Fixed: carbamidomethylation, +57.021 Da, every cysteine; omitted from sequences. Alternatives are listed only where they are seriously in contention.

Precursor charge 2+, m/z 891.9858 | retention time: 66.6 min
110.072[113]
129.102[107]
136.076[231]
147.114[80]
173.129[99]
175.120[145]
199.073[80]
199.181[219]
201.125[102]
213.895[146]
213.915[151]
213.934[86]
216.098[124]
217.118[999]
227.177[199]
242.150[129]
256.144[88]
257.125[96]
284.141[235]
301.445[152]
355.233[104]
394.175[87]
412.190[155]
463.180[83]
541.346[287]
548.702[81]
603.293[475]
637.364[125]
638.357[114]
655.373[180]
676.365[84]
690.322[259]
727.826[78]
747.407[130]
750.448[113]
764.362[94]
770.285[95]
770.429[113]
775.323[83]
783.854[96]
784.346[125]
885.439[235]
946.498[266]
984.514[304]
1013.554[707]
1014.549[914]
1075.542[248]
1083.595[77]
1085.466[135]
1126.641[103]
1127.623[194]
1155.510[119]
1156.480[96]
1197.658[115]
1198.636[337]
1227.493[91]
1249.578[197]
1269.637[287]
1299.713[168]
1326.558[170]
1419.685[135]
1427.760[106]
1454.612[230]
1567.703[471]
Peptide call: LITSVADVVN(+0.98)NDPVIGR [fairly high]; LITSVADVVNN(+0.98)DPVIGR [very low]
The peaks do not settle the modification site.
Mods: deamidation on N10; Molecular formula: C77H131N21O27; Theoretical neutral mass: 1781.9523 Da; Precursor error: +2.6 ppm; Matched intensity: 22%; Backbone bonds with an ion: 8 of 16; Protein's organism: Danio rerio; Neutral mass: 1781.957 Da
Assignments (top candidate):
175.120 y1
199.181 a2
227.177 b2
541.346 y5
638.357 y6-H2O
770.429 y7
885.439 y8
984.514 y9
1013.554 b10
1083.595 y10
1269.637 y12

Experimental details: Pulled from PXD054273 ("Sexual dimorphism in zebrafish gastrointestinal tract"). Species sampled: Danio rerio. The sample: material: gastrointestinal tract. Proteins were cut into peptides with trypsin. Measured on Q Exactive HF (HCD).